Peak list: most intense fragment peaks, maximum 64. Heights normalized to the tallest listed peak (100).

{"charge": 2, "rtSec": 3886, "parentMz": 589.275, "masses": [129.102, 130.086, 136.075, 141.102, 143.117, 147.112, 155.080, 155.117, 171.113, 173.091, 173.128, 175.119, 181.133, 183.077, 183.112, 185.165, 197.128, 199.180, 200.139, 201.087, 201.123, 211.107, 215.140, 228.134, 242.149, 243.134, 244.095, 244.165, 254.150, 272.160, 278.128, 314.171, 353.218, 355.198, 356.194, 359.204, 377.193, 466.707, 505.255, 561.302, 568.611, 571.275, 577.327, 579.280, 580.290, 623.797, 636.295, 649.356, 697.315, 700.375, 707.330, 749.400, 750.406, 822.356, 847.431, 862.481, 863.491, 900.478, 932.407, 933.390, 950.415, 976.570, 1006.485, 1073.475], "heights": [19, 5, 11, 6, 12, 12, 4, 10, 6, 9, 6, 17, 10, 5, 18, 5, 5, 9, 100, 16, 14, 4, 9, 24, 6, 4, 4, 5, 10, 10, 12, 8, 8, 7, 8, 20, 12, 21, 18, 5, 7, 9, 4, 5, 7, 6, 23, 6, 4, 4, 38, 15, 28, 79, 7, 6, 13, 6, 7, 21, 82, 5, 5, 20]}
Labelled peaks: 175.119 -> y(1) | 278.128 -> y(2) | 377.193 -> y(3) | 505.255 -> y(4) | 636.295 -> y(5) | 707.330 -> y(6) | 822.356 -> y(7) | 950.415 -> y(8) | 228.134 -> b(2) | 356.194 -> b(3) | 932.407 -> y(8)-18 | 933.390 -> y(8)-17 | 466.707 -> y(8)-18(2+) | 211.107 -> b(2)-17 | 200.139 -> a(2) | 242.149 -> internal-LQ | 244.095 -> internal-QD
Suggested sequence: NLQDAMQVCR
ID confidence: secure
PTMs: none; Molecular formula: C46H80N16O16S2; Matched intensity: 53%; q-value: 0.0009; From protein: T-complex protein 1 subunit gamma (Cct3, G3HG83); Protein positions: 390-399; Measured neutral mass: 1176.535 Da; Stretches of unproven order: N1-L2

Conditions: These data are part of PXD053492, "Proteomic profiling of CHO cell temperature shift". Organism(s): Cricetulus griseus. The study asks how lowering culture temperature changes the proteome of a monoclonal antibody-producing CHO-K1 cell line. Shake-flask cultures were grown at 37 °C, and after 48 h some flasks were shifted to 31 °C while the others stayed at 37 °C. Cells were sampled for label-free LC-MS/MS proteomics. Recorded for this sample: strain: CHO-K1 (monoclonal antibody producing); material: cells; medium: SFM-II; treatment: 37 °C (no shift). The proteins underwent trypsin digestion. Instrument = Orbitrap Eclipse; fragmentation = HCD.